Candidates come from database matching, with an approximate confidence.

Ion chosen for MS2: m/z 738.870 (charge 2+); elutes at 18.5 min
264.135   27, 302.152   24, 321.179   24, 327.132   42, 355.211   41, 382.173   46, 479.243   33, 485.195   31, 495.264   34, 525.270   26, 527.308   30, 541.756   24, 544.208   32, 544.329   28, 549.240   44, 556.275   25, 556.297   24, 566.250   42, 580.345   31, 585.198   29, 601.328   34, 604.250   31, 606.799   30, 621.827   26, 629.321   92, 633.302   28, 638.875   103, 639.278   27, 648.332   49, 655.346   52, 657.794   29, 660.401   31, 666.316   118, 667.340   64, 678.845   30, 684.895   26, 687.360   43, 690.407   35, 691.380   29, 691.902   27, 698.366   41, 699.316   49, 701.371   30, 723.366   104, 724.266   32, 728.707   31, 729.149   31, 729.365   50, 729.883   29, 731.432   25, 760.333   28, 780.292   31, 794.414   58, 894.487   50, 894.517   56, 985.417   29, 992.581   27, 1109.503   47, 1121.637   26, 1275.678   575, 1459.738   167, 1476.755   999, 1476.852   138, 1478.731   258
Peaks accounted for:
| m/z | ion |
|---|---|
| 666.316 | y5 |
| 794.414 | y6 |
| 1275.678 | y11 |
| 485.195 | b5 |
| 629.321 | y11-H2O++ |
| 566.250 | b6-H2O |
Assignment: SNPGEVVKPD[Carbamidomethyl]SYK, 0.20; alternatively SNPGEVVK[Carbamidomethyl]PDSYK, 0.05
Positional isomers that this scan does not fully resolve.

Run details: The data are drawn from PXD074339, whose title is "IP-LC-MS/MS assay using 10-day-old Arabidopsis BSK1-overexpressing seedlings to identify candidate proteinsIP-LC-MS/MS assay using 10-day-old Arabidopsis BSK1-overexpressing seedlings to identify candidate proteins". The sample under study is from Arabidopsis thaliana. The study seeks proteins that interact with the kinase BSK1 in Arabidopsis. Seedling proteins extracted in sucrose/Tris buffer, anti-GFP magnetic bead immunoprecipitation, DTT reduction, iodoacetamide alkylation, trypsin digestion; Easy-nLC 1200 coupled to timsTOF Pro LC-MS/MS. Experimental condition: material: seedlings; time: 10 days; extract: anti-GFP immunoprecipitation. Enzyme: trypsin. Fragment spectra were generated by CID and measured on timsTOF Pro.